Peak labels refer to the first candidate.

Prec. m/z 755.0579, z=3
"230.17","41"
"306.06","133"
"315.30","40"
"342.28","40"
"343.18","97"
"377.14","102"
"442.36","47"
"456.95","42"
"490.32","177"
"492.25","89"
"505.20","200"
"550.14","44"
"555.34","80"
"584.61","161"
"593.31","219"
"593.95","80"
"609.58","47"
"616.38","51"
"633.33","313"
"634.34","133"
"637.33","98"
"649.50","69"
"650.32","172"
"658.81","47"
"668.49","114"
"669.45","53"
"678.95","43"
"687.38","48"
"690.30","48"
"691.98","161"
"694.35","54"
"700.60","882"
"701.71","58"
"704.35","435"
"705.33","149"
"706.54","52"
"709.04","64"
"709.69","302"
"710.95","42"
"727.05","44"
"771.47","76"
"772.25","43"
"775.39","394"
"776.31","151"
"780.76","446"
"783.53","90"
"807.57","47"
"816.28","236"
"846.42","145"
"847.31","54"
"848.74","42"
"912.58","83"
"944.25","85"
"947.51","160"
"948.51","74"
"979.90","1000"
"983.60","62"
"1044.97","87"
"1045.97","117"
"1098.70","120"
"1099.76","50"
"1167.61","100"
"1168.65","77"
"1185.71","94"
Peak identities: 306.06 [y2], 377.14 [y3], 505.20 [y4], 633.33 [y5], 704.35 [y6], 775.39 [y7], 846.42 [y8], 947.51 [y9], 343.18 [b1], 442.36 [b2], 555.34 [b3], 668.49 [b4], 783.53 [b5], 912.58 [b6], 983.60 [b7], 492.25 [b7++], 1098.70 [b8], 1185.71 [b9], 593.31 [b9++], 658.81 [b10++], 709.69 [b11++], 780.76 [b13++], 816.28 [b14++], 944.25 [b16++], 979.90 [b17++], 1044.97 [b18++], 616.38 [y5-NH3], 687.38 [y6-NH3], 1167.61 [b9-H2O], 584.61 [b9-H2O++], 700.60 [b11-H2O++], 771.47 [b13-H2O++], 315.30 [a1], 634.34 [y5 isotope], 669.45 [b4 isotope], 705.33 [y6 isotope], 776.31 [y7 isotope], 847.31 [y8 isotope], 948.51 [y9 isotope], 1099.76 [b8 isotope], 1168.65 [b9-H2O isotope]
Interpretation: (tmt)-LVILDEADSMTAAAQQAMR (99%)
Molecular formula: C92[13C]4H164N25[15N]O32S2 | Calculated monoisotopic mass: 2262.1551 Da | Precursor error: -1.4 ppm | Intensity explained: 82% | Cleavages seen: 18 of 18 | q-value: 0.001 | From protein: AAA+ ATPase domain-containing protein (PECAL_2P06730, A0A8J2SC33) | Residues: 105-123 | Protein's organism: Pelagomonas calceolata

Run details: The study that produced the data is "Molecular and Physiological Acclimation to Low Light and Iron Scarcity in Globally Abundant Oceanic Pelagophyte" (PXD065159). Species of origin: Pelagomonas calceolata. Recorded for this sample: strain: CCMP1756; material: cells; medium: Aquil synthetic seawater; mixed conditions: iron replete, deplete and resupply at high and low light, day and night, plus pooled reference; fraction: 10. The peptides result from digestion with trypsin. MS instrument: LTQ Orbitrap Velos | fragmentation: CID. Expect fragment mass errors of up to 0.5 m/z.